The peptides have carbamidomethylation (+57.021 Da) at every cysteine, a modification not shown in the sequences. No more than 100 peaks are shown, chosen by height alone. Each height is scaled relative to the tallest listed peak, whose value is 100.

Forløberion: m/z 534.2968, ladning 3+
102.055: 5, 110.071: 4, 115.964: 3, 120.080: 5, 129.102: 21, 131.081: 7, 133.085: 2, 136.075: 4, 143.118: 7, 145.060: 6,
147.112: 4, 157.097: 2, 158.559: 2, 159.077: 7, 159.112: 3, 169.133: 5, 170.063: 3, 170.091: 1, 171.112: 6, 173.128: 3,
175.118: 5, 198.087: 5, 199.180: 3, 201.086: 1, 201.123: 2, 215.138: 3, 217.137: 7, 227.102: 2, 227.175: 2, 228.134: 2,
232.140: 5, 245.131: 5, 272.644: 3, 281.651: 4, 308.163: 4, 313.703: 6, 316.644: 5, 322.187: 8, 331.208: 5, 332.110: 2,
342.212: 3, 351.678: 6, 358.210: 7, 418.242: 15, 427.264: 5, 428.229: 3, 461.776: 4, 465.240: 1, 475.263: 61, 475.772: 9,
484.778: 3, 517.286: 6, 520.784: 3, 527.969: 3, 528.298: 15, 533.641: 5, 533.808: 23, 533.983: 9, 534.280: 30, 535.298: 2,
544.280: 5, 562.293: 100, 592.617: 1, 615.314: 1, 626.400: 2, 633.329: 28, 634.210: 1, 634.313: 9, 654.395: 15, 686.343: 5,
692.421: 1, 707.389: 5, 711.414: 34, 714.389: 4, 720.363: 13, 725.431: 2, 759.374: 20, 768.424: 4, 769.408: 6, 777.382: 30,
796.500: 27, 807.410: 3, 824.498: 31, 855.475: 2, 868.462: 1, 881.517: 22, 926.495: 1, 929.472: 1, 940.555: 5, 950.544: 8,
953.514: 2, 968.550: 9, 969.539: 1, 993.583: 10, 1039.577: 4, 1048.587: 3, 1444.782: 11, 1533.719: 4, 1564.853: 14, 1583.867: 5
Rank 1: GVDRLLGLGSASGSVGR [99%]
Modified residues: none; Chemical formula: C66H117N23O23; Monoisotopic mass: 1599.8693 Da; Mass error: -0.4 ppm; Explained intensity: 65%; From protein: Multiple myeloma tumor-associated protein 2 (MMTAG2, Q9BU76); Location: 114-130; Protein's organism: Homo sapiens; Precursor neutral mass: 1599.869 Da
Ions assigned: 175.118 is y1; 232.140 is y2; 331.208 is y3; 418.242 is y4; 475.263 is y5; 562.293 is y6; 281.651 is y6(2+); 633.329 is y7; 720.363 is y8; 777.382 is y9; 1444.782 is y15; 157.097 is b2; 654.395 is b6; 711.414 is b7; 824.498 is b8; 881.517 is b9; 968.550 is b10; 484.778 is b10(2+); 544.280 is y6-H2O; 272.644 is y6-H2O(2+); 615.314 is y7-H2O; 308.163 is y7-H2O(2+); 351.678 is y8-H2O(2+); 759.374 is y9-H2O; 929.472 is y11-H2O; 465.240 is y11-H2O(2+); 950.544 is b10-H2O; 475.772 is b10-H2O(2+); 129.102 is a2; 626.400 is a6; 796.500 is a8; 940.555 is a10; 131.081 is internal SA-CO; 143.118 is internal LG-CO; 145.060 is internal GS; 159.077 is internal SA; 171.112 is internal LG; 199.180 is internal LL-CO; 227.175 is internal LL; 228.134 is internal GLG

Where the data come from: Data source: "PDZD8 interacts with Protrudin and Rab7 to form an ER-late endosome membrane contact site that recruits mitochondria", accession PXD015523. Sample organism: Homo sapiens. Recorded for this sample: strain: HCT116; material: cells; treatment: DSP crosslinking; extract: immunoprecipitation, on-bead tryptic digest. Proteins were cut into peptides with trypsin. The measurements were made on Q Exactive Plus. The software merged each recognised isotope cluster into one peak at charge 1.